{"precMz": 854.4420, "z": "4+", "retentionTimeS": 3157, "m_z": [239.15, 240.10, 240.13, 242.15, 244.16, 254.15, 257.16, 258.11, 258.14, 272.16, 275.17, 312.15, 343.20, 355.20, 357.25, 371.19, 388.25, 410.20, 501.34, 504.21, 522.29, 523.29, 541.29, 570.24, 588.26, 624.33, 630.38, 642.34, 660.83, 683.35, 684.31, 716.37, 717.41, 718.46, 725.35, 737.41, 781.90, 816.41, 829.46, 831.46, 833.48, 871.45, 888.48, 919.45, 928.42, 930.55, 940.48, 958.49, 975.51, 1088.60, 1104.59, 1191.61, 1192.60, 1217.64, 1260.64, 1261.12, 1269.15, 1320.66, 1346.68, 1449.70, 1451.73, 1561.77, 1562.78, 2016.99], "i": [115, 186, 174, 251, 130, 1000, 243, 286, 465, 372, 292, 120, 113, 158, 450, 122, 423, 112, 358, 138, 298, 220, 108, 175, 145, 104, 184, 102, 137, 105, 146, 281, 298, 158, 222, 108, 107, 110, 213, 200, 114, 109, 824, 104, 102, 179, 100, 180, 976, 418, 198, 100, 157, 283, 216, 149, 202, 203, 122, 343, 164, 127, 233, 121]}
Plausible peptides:
1. LTGLTSSIPDMILGH(+57.02)LFSQEELSGNSELIQK (very low, 15%)
2. LTGLTSSIPDM(+57.02)ILGHLFSQEELSGNSELIQK (very low, 5%)
3. (+57.02)-LTGLTSSIPDMILGHLFSQEELSGNSELIQK (very low, 5%)
Positional isomers that this scan does not fully resolve.
Neutral mass: 3413.739 Da
What each peak is for the first candidate: b3-H2O 254.15 | y9 975.51 | y8 888.48 | y2-NH3 258.14 | y3 388.25 | y10 1088.60 | b3 272.16 | y4 501.34 | y6 717.41 | y2 275.17 | int. QE 258.11 | y11 1217.64 | int. IQ 242.15 | y2-H2O 257.16 | y14 M+1 1562.78 | y7 831.46 | int. QE-H2O 240.10 | y5 630.38 | a3 244.16 | y14 1561.77 | y12 1346.68 | y8-NH3 871.45 | b7-H2O 642.34

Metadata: Sample conditions: genotype: wild type. Cleaved with trypsin. How were the ions fragmented? By HCD.